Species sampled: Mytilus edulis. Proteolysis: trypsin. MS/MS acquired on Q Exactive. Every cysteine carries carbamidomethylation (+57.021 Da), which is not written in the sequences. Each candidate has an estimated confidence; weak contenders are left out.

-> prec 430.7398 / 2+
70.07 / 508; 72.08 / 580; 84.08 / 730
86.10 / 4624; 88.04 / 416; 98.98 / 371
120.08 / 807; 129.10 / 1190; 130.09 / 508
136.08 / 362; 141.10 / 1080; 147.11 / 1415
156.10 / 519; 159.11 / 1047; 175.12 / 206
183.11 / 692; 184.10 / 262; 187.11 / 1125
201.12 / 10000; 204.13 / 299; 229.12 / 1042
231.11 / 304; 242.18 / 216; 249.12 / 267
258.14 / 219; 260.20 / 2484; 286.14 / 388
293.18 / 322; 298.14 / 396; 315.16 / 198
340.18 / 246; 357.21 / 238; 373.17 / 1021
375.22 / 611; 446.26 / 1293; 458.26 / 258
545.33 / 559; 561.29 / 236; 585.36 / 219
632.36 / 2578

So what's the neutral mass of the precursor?
First m/z − 1.00728, then × 2: 859.465 Da.

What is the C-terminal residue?
K, that is, lysine.

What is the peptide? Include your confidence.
{"DLSVADLK": "strong"}

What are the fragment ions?
* 72.08 = immonium V
* 84.08 = immonium K-17
* 86.10 = immonium L/I
* 88.04 = a1
* 129.10 = y1-18
* 130.09 = y1-17
* 147.11 = y1
* 159.11 = internal SV-28
* 187.11 = internal SV
* 201.12 = a2
* 229.12 = b2
* 242.18 = y2-18
* 258.14 = internal SVA
* 260.20 = y2
* 286.14 = internal VAD
* 298.14 = b3-18
* 357.21 = y3-18
* 373.17 = internal SVAD
* 375.22 = y3
* 446.26 = y4
* 545.33 = y5
* 632.36 = y6